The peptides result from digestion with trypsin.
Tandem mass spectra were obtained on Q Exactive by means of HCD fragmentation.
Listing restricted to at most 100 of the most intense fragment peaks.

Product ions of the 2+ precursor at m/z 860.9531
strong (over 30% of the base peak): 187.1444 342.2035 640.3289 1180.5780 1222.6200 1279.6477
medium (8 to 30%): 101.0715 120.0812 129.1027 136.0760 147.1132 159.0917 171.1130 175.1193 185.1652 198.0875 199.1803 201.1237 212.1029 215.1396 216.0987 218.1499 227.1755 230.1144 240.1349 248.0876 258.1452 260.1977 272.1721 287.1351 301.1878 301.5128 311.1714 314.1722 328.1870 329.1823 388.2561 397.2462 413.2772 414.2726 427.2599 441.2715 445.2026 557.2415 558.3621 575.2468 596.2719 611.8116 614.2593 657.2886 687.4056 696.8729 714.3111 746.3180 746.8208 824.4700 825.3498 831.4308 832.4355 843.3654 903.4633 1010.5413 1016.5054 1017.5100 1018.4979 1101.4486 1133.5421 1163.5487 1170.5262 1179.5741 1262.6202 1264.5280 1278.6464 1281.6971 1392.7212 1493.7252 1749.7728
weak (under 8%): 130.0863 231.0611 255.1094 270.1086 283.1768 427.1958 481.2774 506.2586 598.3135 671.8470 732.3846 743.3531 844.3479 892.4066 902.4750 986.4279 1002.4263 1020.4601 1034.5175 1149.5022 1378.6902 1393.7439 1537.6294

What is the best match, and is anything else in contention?
LGSALGPDWHEGLQLK 99%

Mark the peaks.
| m/z | ion |
|---|---|
| 147.11 | y1 |
| 260.20 | y2 |
| 388.26 | y3 |
| 558.36 | y5 |
| 687.41 | y6 |
| 824.47 | y7 |
| 1010.54 | y8 |
| 1222.62 | y10 |
| 611.81 | y10²⁺ |
| 1279.65 | y11 |
| 640.33 | y11²⁺ |
| 1392.72 | y12 |
| 696.87 | y12²⁺ |
| 732.38 | y13²⁺ |
| 171.11 | b2 |
| 258.15 | b3 |
| 329.18 | b4 |
| 1034.52 | b10 |
| 1163.55 | b11 |
| 129.10 | y1-H2O |
| 130.09 | y1-NH3 |
| 1262.62 | y11-NH3 |
| 240.13 | b3-H2O |
| 311.17 | b4-H2O |
| 481.28 | b6-H2O |
| 1016.51 | b10-H2O |
| 301.19 | a4 |
| 198.09 | internal GSA-H2O |
| 216.10 | internal GSA |
| 270.11 | internal GPD |
| 101.07 | Q immonium |
| 159.09 | W immonium |

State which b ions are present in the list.
b2, b3, b4, b10 and b11.

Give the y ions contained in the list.
y1, y2, y3, y5, y6, y7, y8, y10, y11, y12 and y13.

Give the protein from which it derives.
Pyridine nucleotide-disulfide oxidoreductase domain-containing protein 1 (PYROXD1, A0A8V0YNN2, Gallus gallus), residues 230 to 245.

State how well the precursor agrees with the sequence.
The calculated m/z is 860.9545, so the error is -1.6 ppm.